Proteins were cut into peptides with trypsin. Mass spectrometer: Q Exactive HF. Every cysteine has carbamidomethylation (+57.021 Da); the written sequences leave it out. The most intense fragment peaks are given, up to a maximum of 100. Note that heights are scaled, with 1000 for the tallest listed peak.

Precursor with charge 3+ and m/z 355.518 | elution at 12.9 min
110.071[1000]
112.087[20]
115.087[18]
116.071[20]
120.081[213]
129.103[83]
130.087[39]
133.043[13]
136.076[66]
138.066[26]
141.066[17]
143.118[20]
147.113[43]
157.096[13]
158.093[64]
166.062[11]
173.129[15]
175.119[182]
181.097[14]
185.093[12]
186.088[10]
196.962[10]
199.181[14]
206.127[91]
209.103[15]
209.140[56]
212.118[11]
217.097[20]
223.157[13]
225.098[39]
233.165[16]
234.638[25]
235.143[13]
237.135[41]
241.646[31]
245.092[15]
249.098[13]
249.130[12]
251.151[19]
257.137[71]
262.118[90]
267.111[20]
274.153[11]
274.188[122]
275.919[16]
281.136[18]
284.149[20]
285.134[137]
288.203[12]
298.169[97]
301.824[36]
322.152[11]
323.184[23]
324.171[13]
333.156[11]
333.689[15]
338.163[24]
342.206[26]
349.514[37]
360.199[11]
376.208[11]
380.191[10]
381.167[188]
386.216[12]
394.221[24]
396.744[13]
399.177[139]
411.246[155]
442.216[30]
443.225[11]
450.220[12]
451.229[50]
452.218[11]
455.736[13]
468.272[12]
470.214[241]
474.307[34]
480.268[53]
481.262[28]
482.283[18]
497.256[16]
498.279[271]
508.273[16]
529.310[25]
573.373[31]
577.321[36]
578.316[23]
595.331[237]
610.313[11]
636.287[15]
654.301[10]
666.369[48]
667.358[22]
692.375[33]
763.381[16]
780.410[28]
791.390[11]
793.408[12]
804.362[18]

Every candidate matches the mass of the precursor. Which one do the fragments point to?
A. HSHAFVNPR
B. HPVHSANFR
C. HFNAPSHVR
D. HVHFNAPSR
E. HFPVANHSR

C fits best. The matched b and y ions number 4 for A, 1 for B, 14 for C, 2 for D and 4 for E.

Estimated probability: 99%
Peak identities: 110.071: imm. H, 498.279: y4, 470.214: b4, 595.331: y5, 120.081: imm. F, 381.167: b3-H2O, 175.119: y1, 411.246: y3, 399.177: b3, 285.134: b2, 274.188: y2, 298.169: y5 2+, 206.127: y3 2+, 262.118: int FN, 257.137: a2, 158.093: y1-NH3, 209.140: int HV-CO, 480.268: y4-H2O, 666.369: y6, 237.135: int HV, 225.098: int SH, 349.514: parent-H2O 3+, 577.321: y5-H2O, 442.216: a4, 780.410: y7, 394.221: y3-NH3, 112.087: imm. R-NH3, 763.381: y7-NH3, 636.287: b6-H2O, 333.689: y6 2+, 157.096: int PS-CO, 185.093: int PS, 333.156: int FNA, 322.152: int PSH, 654.301: b6, 186.088: int NA